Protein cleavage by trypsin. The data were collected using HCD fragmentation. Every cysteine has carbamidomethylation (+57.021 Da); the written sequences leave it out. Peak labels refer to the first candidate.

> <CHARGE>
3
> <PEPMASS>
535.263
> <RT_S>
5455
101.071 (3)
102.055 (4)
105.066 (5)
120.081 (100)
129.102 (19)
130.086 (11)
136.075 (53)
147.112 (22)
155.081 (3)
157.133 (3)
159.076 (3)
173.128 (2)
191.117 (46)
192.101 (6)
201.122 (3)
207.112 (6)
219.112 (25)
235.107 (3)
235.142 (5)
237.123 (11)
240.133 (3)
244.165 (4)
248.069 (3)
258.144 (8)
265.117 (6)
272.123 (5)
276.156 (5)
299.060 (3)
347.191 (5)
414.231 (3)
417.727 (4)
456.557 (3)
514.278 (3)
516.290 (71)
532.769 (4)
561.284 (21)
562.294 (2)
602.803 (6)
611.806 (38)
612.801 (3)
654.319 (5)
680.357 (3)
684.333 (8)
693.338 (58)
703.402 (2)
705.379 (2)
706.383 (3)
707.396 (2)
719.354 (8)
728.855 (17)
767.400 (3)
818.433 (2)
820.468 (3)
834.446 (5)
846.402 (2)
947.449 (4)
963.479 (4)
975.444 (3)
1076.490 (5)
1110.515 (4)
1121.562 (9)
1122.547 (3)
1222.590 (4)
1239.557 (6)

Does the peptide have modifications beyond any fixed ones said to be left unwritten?
None.

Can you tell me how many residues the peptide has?
Number of residues: 14.

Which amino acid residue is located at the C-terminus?
Lysine, i.e. K.

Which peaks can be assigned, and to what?
147.112 -> y1 | 276.156 -> y2 | 347.191 -> y3 | 703.402 -> y6 | 834.446 -> y7 | 417.727 -> y7++ | 532.769 -> y9++ | 1121.562 -> y10 | 561.284 -> y10++ | 611.806 -> y11++ | 693.338 -> y12++ | 728.855 -> y13++ | 219.112 -> b2 | 129.102 -> y1-H2O | 130.086 -> y1-NH3 | 258.144 -> y2-H2O | 602.803 -> y11-H2O++ | 684.333 -> y12-H2O++ | 191.117 -> a2 | 159.076 -> int TG | 173.128 -> int TV-CO | 201.122 -> int TV | 207.112 -> int AY-CO | 235.107 -> int AY | 237.123 -> int YT-CO | 265.117 -> int YT | 102.055 -> imm(E) | 120.081 -> imm(F) | 136.075 -> imm(Y)

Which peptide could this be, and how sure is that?
FAYTGTEMRTVAEK
Certainty: almost certain

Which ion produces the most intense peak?
The signal at m/z 120.081 is annotated imm(F): the immonium ion of phenylalanine.

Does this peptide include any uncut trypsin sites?
1 skipped, after R9.

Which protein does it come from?
Lys-63-specific deubiquitinase BRCC36 (BRCC3, P46736), residues 52 to 65.

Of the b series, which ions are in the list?
b2.